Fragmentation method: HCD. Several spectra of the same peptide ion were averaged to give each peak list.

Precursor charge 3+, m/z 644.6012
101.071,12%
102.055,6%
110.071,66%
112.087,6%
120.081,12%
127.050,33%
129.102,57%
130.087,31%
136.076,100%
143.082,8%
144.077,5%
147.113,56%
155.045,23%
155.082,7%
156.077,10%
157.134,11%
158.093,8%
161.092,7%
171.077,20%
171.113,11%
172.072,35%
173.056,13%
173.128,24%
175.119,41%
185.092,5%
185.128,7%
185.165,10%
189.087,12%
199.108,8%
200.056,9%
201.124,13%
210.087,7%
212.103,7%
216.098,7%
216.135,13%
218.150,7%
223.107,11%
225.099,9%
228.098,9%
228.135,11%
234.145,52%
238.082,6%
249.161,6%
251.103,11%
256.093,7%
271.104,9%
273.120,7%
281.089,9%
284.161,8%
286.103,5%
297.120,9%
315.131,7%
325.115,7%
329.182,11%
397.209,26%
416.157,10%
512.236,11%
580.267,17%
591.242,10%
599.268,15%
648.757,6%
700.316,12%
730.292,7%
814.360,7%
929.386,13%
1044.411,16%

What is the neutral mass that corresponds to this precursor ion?
1930.782 Da, the result of (m/z minus 1.00728) times 3.

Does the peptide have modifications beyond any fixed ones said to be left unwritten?
Yes. Modification(s): deamidation on N9.

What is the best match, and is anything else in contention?
* GNTSLYDHN[Deamidated]DNTSDYSK (0.98)

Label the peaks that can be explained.
110.071: imm. H, 129.102: y1-H2O, 130.087: y1-NH3, 136.076: imm. Y, 144.077: a2, 147.113: y1, 155.045: b2-NH3, 161.092: TS-CO internal, 171.077: TS-H2O internal, 172.072: b2, 173.128: SL-CO internal, 189.087: TS internal, 199.108: y3++, 201.124: SL internal, 216.098: NT internal, 216.135: y2-H2O, 223.107: YS-CO internal, 234.145: y2, 251.103: YS internal, 256.093: b3-NH3, 273.120: b3, 397.209: y3, 416.157: YDH internal, 512.236: y4, 591.242: y10++, 599.268: y5, 648.757: y11++, 700.316: y6, 730.292: y12++, 814.360: y7, 929.386: y8, 1044.411: y9

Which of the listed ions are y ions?
y1, y2, y3, y4, y5, y6, y7, y8, y9, y10, y11 and y12.

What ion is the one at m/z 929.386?
You are looking at y8 at m/z 929.386, which corresponds to the last 8 residues (DNTSDYSK), charge 1+.

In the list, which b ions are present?
b2 and b3.

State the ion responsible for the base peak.
The peak at m/z 136.076 is assigned to imm. Y, which represents the immonium ion of tyrosine.